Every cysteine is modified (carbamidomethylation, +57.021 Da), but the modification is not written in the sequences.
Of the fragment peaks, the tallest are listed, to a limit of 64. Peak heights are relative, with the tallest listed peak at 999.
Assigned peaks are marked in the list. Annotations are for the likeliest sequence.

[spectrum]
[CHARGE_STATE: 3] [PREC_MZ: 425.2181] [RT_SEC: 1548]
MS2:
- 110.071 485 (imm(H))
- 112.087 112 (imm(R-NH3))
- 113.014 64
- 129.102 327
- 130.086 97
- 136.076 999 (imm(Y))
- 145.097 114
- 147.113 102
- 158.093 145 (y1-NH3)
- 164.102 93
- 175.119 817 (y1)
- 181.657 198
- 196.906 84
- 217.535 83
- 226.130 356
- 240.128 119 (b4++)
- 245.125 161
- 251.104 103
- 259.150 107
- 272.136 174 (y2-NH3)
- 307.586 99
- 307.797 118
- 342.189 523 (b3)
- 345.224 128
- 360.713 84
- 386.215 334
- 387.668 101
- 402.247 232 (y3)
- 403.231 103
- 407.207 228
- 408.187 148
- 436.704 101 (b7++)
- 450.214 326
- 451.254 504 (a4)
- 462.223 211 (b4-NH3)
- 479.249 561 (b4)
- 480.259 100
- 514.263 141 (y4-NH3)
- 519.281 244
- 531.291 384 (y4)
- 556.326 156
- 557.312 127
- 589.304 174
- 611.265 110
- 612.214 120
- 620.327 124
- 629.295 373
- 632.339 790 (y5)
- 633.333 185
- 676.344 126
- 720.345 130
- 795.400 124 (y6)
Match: RANHYTELNR [99%]
Mods: none; Formula: C53H84N20O17; Precursor error: +0.1 ppm; Backbone bonds with an ion: 6 of 9; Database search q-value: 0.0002

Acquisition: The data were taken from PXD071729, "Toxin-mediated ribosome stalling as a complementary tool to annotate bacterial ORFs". Source species: Mycobacterium tuberculosis H37Rv. Digestion enzyme: trypsin. MS/MS acquired on Orbitrap Eclipse.